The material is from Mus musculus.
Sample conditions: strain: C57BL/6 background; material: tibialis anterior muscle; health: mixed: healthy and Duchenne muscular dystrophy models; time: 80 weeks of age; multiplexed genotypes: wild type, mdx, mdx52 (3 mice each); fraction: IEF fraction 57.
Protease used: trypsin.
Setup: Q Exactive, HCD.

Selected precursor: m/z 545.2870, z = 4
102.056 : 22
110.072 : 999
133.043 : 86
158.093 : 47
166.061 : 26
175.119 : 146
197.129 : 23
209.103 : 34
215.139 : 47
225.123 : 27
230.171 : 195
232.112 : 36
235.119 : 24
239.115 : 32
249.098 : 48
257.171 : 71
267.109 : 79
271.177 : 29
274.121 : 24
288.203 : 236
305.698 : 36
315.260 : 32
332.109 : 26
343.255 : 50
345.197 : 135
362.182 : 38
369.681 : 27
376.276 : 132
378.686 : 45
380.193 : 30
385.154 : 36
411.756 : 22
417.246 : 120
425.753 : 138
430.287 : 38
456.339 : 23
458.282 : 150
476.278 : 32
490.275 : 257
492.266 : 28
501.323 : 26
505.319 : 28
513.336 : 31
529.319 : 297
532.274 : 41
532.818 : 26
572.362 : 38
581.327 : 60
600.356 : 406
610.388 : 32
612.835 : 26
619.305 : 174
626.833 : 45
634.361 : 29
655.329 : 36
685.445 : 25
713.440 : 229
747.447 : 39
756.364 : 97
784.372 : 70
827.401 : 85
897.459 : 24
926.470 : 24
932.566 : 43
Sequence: [+229.1629]-DLAALHEIC[+57.0215]VAHSDELR
Confidence in the match: secure
PTMs: a TMT 6/10/11-plex tag on the N-terminus and carbamidomethylation on C9
Monoisotopic mass: 2177.1102 Da
Matched intensity: 80%
Protein: Ras GTPase-activating protein 1 (Rasa1, E9PYG6)
Protein positions: 985-1001
Order taken from the database: I8-C9
Peak annotations:
mz,ion
175.119,y1
288.203,y2
417.246,y3
532.274,y4
619.305,y5
756.364,y6
378.686,y6 2+
827.401,y7
926.470,y8
345.197,b1
458.282,b2
529.319,b3
600.356,b4
713.440,b5
425.753,b6 2+
490.275,b7 2+
626.833,b9 2+
158.093,y1-NH3
271.177,y2-NH3
369.681,y6-H2O 2+
430.287,a2
501.323,a3
572.362,a4
685.445,a5
209.103,internal AH
239.115,internal HE-CO
249.098,internal HE-H2O
267.109,internal HE
274.121,internal IC[+57.0215]
332.109,internal SDE
362.182,internal LHE-H2O
380.193,internal LHE
102.056,imm E
110.072,imm H
133.043,imm C(cam)
230.171,whole tag